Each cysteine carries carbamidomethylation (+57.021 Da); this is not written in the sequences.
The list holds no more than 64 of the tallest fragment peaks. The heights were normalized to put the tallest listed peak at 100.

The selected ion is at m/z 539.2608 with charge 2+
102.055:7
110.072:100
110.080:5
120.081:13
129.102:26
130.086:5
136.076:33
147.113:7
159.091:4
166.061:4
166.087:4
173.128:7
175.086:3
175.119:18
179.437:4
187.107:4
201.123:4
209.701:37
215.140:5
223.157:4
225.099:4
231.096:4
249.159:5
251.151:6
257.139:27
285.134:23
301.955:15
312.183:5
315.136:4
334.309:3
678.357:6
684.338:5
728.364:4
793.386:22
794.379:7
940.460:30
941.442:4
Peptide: HFDEFLNR (prob. 98%)
Modifications: none | Mass error: +2.9 ppm | Cleavages seen: 4 of 7
Interpreted peaks:
mz,ion
110.07,H immonium
940.46,y(7)
257.14,a(2)
285.13,b(2)
793.39,y(6)
175.12,y(1)
120.08,F immonium
102.06,E immonium
678.36,y(5)

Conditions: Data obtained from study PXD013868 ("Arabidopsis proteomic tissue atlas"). The sample was obtained from Arabidopsis thaliana. Sample details: strain: Columbia-0; genotype: wild type. The proteins had been digested by trypsin. MS2 spectra: HCD, acquired on Q Exactive HF.